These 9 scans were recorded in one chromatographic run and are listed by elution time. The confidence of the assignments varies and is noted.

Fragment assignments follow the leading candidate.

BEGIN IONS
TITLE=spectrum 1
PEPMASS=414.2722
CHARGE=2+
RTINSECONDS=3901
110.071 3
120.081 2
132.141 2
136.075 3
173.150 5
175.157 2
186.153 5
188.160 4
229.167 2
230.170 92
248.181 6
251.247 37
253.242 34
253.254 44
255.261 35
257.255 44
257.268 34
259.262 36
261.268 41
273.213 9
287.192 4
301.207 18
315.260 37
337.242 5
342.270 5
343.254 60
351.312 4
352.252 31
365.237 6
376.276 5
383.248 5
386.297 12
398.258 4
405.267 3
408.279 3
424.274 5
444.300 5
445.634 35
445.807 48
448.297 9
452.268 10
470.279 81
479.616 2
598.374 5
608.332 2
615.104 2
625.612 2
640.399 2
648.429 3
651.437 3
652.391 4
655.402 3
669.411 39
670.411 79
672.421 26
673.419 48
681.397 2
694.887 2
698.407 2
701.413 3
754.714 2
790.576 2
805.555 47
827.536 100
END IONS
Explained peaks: nothing assigned
First choice: none found

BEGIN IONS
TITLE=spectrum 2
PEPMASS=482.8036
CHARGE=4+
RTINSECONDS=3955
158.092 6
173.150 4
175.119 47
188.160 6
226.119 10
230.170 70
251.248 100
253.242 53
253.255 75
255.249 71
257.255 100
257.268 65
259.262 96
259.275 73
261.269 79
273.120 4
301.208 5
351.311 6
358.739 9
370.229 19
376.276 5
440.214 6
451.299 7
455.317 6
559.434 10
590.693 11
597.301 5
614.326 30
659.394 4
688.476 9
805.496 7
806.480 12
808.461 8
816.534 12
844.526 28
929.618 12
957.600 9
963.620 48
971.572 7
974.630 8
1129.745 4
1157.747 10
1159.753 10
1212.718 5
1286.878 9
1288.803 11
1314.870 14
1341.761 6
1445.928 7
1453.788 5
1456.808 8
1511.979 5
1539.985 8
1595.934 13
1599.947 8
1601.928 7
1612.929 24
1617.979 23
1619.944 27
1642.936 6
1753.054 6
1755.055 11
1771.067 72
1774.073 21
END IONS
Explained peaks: 175.119 [y1], 614.326 [y5], 971.572 [y6], 1212.718 [y8], 1341.761 [y9], 358.739 [b2^2], 844.526 [b3], 957.600 [b4], 1314.870 [b5], 1539.985 [b7], 158.092 [y1-NH3], 273.120 [y2-NH3], 597.301 [y5-NH3], 559.434 [a1], 688.476 [a2], 816.534 [a3], 929.618 [a4], 1286.878 [a5], 1511.979 [a7], 230.170 [tag ion]
First choice: [TMT6plex]-K[TMT6plex]EQIK[TMT6plex]PQVDR, probability 90%
Mods: a TMT 6/10/11-plex tag on the N-terminus, a TMT 6/10/11-plex tag on K1 and a TMT 6/10/11-plex tag on K5
Monoisotopic mass: 1927.1823 Da
Bonds covered: 7 of 9
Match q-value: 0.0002
From protein: Adenosylhomocysteinase (MGAL_10B091492, A0A8B6DSL8)

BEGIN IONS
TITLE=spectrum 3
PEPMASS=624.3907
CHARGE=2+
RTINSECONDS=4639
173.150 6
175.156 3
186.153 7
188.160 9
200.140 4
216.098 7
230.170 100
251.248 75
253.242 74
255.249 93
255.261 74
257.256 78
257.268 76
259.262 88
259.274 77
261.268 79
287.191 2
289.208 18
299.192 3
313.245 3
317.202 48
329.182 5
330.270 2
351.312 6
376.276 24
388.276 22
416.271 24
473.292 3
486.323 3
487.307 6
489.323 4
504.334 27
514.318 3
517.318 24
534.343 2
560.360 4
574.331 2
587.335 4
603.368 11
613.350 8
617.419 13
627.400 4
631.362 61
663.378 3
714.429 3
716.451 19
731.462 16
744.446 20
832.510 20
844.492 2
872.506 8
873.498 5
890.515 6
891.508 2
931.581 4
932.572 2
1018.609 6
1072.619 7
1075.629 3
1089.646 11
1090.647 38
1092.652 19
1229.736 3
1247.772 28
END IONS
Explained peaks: 376.276 [y1], 504.334 [y2], 617.419 [y3], 731.462 [y4], 832.510 [y5], 931.581 [y6], 317.202 [b1], 416.271 [b2], 517.318 [b3], 631.362 [b4], 744.446 [b5], 872.506 [b6], 486.323 [y2-H2O], 487.307 [y2-NH3], 714.429 [y4-NH3], 613.350 [b4-H2O], 289.208 [a1], 388.276 [a2], 489.323 [a3], 603.368 [a4], 716.451 [a5], 1247.772 [parent], 329.182 [int. TNI], 230.170 [tag ion]
First choice: [TMT6plex]-SVTNIQK[TMT6plex], probability 90%
Mods: a TMT 6/10/11-plex tag on the N-terminus and a TMT 6/10/11-plex tag on K7
Monoisotopic mass: 1246.7651 Da
Bonds covered: 6 of 6
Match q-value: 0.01

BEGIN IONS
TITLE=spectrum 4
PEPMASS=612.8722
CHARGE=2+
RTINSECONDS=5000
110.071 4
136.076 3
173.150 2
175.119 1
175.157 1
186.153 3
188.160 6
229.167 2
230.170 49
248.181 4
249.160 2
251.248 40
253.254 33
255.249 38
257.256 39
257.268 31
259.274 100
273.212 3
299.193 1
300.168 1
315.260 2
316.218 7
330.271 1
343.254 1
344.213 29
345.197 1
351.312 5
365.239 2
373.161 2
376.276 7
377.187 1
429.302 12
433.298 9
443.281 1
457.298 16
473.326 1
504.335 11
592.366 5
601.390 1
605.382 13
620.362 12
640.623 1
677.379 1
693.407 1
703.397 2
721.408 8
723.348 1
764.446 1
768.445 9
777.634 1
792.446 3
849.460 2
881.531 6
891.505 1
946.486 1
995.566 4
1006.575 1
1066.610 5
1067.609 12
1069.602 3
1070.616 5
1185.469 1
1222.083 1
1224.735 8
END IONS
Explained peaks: nothing assigned
First choice: no reliable match

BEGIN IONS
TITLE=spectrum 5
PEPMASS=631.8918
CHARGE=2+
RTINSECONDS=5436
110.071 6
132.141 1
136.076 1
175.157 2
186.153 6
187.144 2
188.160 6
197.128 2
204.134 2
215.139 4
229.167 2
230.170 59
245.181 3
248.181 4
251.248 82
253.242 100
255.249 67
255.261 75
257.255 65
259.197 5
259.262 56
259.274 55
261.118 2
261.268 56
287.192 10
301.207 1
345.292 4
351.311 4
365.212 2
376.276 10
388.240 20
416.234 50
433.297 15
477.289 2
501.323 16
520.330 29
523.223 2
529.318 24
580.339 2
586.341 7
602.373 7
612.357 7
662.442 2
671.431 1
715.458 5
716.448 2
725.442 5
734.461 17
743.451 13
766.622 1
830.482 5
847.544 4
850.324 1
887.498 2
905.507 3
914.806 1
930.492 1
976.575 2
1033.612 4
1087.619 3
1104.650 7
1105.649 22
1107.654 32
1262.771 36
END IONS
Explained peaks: 376.276 [y1], 433.297 [y2], 520.330 [y3], 734.461 [y5], 847.544 [y6], 287.192 [b1], 416.234 [b2], 529.318 [b3], 743.451 [b5], 830.482 [b6], 887.498 [b7], 716.448 [y5-H2O], 612.357 [b4-H2O], 725.442 [b5-H2O], 259.197 [a1], 388.240 [a2], 501.323 [a3], 715.458 [a5], 1262.771 [parent], 230.170 [tag ion]
First choice: [TMT6plex]-GEITISGK[TMT6plex], probability 85%
Mods: a TMT 6/10/11-plex tag on the N-terminus and a TMT 6/10/11-plex tag on K8
Monoisotopic mass: 1261.7647 Da
Bonds covered: 6 of 7
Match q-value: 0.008

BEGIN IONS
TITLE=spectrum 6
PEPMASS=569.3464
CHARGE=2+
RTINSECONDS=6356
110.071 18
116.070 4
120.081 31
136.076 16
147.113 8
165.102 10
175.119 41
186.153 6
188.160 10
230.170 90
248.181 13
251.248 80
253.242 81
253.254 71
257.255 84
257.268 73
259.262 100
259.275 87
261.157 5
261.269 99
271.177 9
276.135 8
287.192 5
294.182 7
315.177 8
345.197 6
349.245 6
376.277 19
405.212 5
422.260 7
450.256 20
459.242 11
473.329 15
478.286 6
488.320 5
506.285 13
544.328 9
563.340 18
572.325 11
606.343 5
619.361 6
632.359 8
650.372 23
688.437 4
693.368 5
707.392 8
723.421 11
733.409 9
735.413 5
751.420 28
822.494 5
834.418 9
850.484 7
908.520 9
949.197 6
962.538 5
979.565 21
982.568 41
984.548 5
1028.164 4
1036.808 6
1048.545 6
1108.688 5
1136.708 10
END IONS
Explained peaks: 175.119 [y1], 488.320 [y4], 688.437 [y6], 287.192 [b1], 450.256 [b2], 563.340 [b3], 650.372 [b4], 751.420 [b5], 850.484 [b6], 271.177 [y2-NH3], 632.359 [b4-H2O], 733.409 [b5-H2O], 422.260 [a2], 723.421 [a5], 822.494 [a6], 136.076 [imm. Y], 230.170 [tag ion]
First choice: [TMT6plex]-GYLSTVIR, probability 90%
Mods: a TMT 6/10/11-plex tag on the N-terminus
Monoisotopic mass: 1136.6756 Da
Bonds covered: 7 of 7
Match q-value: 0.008
From protein: Solute carrier family 25 (Mitochondrial S-adenosylmethionine transporter), member 26 (MGAL_10B060679, A0A8B6CNR8)

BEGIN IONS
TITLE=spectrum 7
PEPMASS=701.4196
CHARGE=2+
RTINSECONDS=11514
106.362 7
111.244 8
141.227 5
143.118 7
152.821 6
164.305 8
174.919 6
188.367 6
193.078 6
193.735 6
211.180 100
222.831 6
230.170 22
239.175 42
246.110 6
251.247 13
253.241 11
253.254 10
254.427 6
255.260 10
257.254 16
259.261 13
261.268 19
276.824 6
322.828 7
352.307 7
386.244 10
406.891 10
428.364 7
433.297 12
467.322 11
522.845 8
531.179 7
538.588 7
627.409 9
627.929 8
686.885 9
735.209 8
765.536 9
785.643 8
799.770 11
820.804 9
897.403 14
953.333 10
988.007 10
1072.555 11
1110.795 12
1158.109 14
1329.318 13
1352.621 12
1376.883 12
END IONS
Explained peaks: nothing assigned
First choice: no confident match

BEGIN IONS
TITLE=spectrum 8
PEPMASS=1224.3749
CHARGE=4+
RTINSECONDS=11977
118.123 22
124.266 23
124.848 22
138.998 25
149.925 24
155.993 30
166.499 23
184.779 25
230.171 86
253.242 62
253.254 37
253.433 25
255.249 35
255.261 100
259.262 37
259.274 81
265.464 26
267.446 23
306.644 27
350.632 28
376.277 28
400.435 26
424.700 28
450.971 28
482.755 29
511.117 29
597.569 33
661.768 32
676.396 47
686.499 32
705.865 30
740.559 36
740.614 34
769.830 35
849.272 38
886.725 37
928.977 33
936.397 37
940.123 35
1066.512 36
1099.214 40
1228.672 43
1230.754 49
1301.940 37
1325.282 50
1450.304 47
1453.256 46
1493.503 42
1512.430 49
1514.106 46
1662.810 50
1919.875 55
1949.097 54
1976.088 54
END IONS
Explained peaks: nothing assigned
First choice: unidentified

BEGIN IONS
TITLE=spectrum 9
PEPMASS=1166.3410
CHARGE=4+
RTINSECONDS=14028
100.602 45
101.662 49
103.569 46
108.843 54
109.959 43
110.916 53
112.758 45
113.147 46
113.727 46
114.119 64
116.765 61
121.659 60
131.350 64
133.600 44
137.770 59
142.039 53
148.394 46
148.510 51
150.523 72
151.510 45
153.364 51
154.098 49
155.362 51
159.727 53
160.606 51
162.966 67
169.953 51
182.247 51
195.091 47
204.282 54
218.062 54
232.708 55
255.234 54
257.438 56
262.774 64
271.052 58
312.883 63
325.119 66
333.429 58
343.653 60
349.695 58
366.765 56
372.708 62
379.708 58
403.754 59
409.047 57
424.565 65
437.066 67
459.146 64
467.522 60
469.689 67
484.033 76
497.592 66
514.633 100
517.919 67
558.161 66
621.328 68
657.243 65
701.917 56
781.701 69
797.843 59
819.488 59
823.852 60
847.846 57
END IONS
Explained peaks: nothing assigned
First choice: unknown

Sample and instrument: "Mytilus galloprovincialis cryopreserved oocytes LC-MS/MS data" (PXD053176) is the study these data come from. Species sampled: Mytilus galloprovincialis. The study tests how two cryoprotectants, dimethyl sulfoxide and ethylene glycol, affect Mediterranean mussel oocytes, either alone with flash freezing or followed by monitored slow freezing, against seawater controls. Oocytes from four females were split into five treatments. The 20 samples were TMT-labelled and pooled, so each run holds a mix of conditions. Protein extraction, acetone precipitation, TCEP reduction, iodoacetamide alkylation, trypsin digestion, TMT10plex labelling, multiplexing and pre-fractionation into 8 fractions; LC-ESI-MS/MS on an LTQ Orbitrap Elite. Conditions of this sample: material: oocytes; multiplexed conditions: seawater control, DMSO 1.5 M, ethylene glycol 1.5 M, each cryoprotectant with flash freezing or monitored slow freezing; fraction: 6. Proteolytic enzyme: trypsin. Recorded on LTQ Orbitrap Elite.